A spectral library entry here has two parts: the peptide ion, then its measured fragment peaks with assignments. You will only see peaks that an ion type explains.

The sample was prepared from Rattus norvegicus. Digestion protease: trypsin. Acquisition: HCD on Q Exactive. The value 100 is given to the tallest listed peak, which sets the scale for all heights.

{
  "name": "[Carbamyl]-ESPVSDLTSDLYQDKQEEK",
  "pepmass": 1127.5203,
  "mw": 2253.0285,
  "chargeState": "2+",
  "ms2": [
  {"mz": 1483.686, "intensity": 100, "ion": "y12"},
  {"mz": 399.188, "intensity": 91, "ion": "internal-PVSD"},
  {"mz": 661.351, "intensity": 88, "ion": "y5"},
  {"mz": 1382.650, "intensity": 86, "ion": "y11"},
  {"mz": 997.983, "intensity": 84, "ion": "y17++"},
  {"mz": 1067.499, "intensity": 81, "ion": "y8"},
  {"mz": 1180.579, "intensity": 80, "ion": "y9"},
  {"mz": 1798.826, "intensity": 75, "ion": "y15"},
  {"mz": 776.381, "intensity": 63, "ion": "y6"},
  {"mz": 284.160, "intensity": 58, "ion": "internal-SPV"},
  {"mz": 1042.000, "intensity": 57, "ion": "y18++ M+1"},
  {"mz": 1596.772, "intensity": 54, "ion": "y13"},
  {"mz": 276.155, "intensity": 48, "ion": "y2"},
  {"mz": 1119.009, "intensity": 46, "ion": "precursor-NH3++"},
  {"mz": 1365.604, "intensity": 46, "ion": "y11-NH3"},
  {"mz": 899.919, "intensity": 44, "ion": "y15++"},
  {"mz": 1711.797, "intensity": 42, "ion": "y14"},
  {"mz": 258.145, "intensity": 40, "ion": "y2-H2O"},
  {"mz": 904.439, "intensity": 39, "ion": "y7"},
  {"mz": 1295.612, "intensity": 38, "ion": "y10"},
  {"mz": 1041.492, "intensity": 36, "ion": "y18++"},
  {"mz": 339.130, "intensity": 35, "ion": "b3-H2O"},
  {"mz": 640.263, "intensity": 33, "ion": "b6-H2O"},
  {"mz": 989.477, "intensity": 32, "ion": "y17-NH3++"},
  {"mz": 798.887, "intensity": 31, "ion": "y13++"},
  {"mz": 266.149, "intensity": 18, "ion": "internal-SPV-H2O"},
  {"mz": 533.252, "intensity": 17, "ion": "y4"},
  {"mz": 387.187, "intensity": 17, "ion": "y3-H2O"},
  {"mz": 147.113, "intensity": 17, "ion": "y1"},
  {"mz": 516.227, "intensity": 15, "ion": "y4-NH3"},
  {"mz": 173.056, "intensity": 15, "ion": "b1"}
]
}
ID confidence: fairly confident, 85%

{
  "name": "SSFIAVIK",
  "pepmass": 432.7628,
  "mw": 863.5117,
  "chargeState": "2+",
  "ms2": [
  {"mz": 430.301, "intensity": 100, "ion": "y4"},
  {"mz": 543.385, "intensity": 89, "ion": "y5"},
  {"mz": 690.453, "intensity": 76, "ion": "y6"},
  {"mz": 147.076, "intensity": 76, "ion": "a2"},
  {"mz": 260.196, "intensity": 71, "ion": "y2"},
  {"mz": 332.196, "intensity": 69, "ion": "internal-FIA"},
  {"mz": 147.112, "intensity": 53, "ion": "y1"},
  {"mz": 233.164, "intensity": 51, "ion": "internal-FI-CO"},
  {"mz": 284.196, "intensity": 44, "ion": "internal-IAV"},
  {"mz": 175.071, "intensity": 41, "ion": "b2"},
  {"mz": 207.112, "intensity": 34, "ion": "internal-SF-CO"},
  {"mz": 261.159, "intensity": 33, "ion": "internal-FI"},
  {"mz": 171.112, "intensity": 32, "ion": "internal-AV"},
  {"mz": 304.128, "intensity": 31, "ion": "b3-H2O"},
  {"mz": 359.264, "intensity": 29, "ion": "y3"},
  {"mz": 185.129, "intensity": 22, "ion": "internal-IA"},
  {"mz": 143.117, "intensity": 21, "ion": "internal-AV-CO"},
  {"mz": 777.488, "intensity": 16, "ion": "y7"},
  {"mz": 235.108, "intensity": 13, "ion": "internal-SF"},
  {"mz": 419.226, "intensity": 11, "ion": "internal-SFIA"},
  {"mz": 242.186, "intensity": 11, "ion": "y2-H2O"},
  {"mz": 322.139, "intensity": 10, "ion": "b3"},
  {"mz": 157.060, "intensity": 5, "ion": "b2-H2O"},
  {"mz": 217.097, "intensity": 4, "ion": "internal-SF-H2O"}
]
}
ID confidence: confident, 99%

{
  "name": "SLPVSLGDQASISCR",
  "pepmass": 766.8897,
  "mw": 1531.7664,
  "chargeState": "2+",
  "ms2": [
  {"mz": 1136.535, "intensity": 100, "ion": "y11"},
  {"mz": 936.419, "intensity": 88, "ion": "y9"},
  {"mz": 169.133, "intensity": 56, "ion": "internal-PV-CO"},
  {"mz": 764.371, "intensity": 35, "ion": "y7"},
  {"mz": 197.128, "intensity": 32, "ion": "internal-PV"},
  {"mz": 1049.502, "intensity": 29, "ion": "y10"},
  {"mz": 284.160, "intensity": 29, "ion": "internal-PVS"},
  {"mz": 173.128, "intensity": 27, "ion": "a2"},
  {"mz": 666.830, "intensity": 26, "ion": "y13++"},
  {"mz": 1332.662, "intensity": 20, "ion": "y13"},
  {"mz": 266.150, "intensity": 18, "ion": "internal-PVS-H2O"},
  {"mz": 1235.609, "intensity": 18, "ion": "y12"},
  {"mz": 879.397, "intensity": 17, "ion": "y8"},
  {"mz": 636.313, "intensity": 14, "ion": "y6"},
  {"mz": 298.175, "intensity": 13, "ion": "b3"},
  {"mz": 379.235, "intensity": 11, "ion": "b4-H2O"},
  {"mz": 365.160, "intensity": 11, "ion": "y3"},
  {"mz": 565.279, "intensity": 10, "ion": "y5"},
  {"mz": 201.123, "intensity": 10, "ion": "b2"},
  {"mz": 175.120, "intensity": 8, "ion": "y1"},
  {"mz": 657.826, "intensity": 7, "ion": "y13-H2O++"},
  {"mz": 143.118, "intensity": 5, "ion": "internal-LG-CO"},
  {"mz": 369.249, "intensity": 5, "ion": "a4"},
  {"mz": 171.113, "intensity": 4, "ion": "internal-LG"},
  {"mz": 397.244, "intensity": 4, "ion": "b4"},
  {"mz": 569.296, "intensity": 4, "ion": "internal-PVSLGD"},
  {"mz": 478.242, "intensity": 2, "ion": "y4"},
  {"mz": 918.417, "intensity": 2, "ion": "y9-H2O"},
  {"mz": 746.355, "intensity": 2, "ion": "y7-H2O"},
  {"mz": 919.396, "intensity": 2, "ion": "y9-NH3"},
  {"mz": 747.346, "intensity": 2, "ion": "y7-NH3"},
  {"mz": 568.767, "intensity": 2, "ion": "y11++"}
]
}
ID confidence: confident, 99%